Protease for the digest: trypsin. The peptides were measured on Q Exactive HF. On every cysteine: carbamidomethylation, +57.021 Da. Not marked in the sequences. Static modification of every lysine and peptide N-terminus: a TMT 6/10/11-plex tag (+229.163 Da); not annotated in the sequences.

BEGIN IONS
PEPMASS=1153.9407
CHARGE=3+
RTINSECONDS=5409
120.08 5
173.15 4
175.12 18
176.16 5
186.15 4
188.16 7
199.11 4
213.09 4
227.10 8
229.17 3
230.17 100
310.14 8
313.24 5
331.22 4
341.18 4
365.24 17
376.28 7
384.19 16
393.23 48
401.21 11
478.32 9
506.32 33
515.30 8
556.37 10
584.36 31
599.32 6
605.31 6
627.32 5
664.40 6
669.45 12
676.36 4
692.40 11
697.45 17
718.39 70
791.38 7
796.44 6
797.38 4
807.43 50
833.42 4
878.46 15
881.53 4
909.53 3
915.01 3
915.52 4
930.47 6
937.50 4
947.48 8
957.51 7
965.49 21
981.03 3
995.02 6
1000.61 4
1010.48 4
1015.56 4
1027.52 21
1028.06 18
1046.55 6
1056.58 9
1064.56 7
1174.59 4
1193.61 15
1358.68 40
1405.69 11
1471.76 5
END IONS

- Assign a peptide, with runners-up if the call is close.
  #1 YLWDASVEPDPEKIPSFPPDLGFPER (prob. 99%)

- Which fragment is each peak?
  - y1, 175.12
- y3, 401.21
- y5, 605.31
- y6, 718.39
- y7, 833.42
- y8, 930.47
- y9, 1027.52
- y10, 1174.59
- y12, 1358.68
- y13, 1471.76
- y14²⁺, 915.01
- y16²⁺, 1028.06
- b1, 393.23
- b2, 506.32
- b3, 692.40
- b4, 807.43
- b5, 878.46
- b6, 965.49
- b7, 1064.56
- b8, 1193.61
- b10, 1405.69
- b13²⁺, 995.02
- y3-NH3, 384.19
- b6-H2O, 947.48
- b7-H2O, 1046.55
- a1, 365.24
- a2, 478.32
- a3, 664.40
- a6, 937.50
- int. EP-CO, 199.11
- int. PD, 213.09
- int. EP, 227.10
- int. PDP, 310.14
- int. PEK, 584.36
- int. PPDLGF, 627.32
- int. PEKI, 697.45
- int. PDPEK, 796.44
- int. PEKIPS, 881.53
- int. PDPEKI, 909.53
- immonium F, 120.08
- intact tag, 230.17
- y14²⁺ 13C, 915.52

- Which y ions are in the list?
  y1, y3, y5, y6, y7, y8, y9, y10, y12, y13, y14 and y16.

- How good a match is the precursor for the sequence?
  The expected m/z is 1153.9341, making the error +5.7 ppm.

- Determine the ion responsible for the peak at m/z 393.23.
  m/z 393.23 is assigned as b1, that is, the first residue (Y), charge 1+.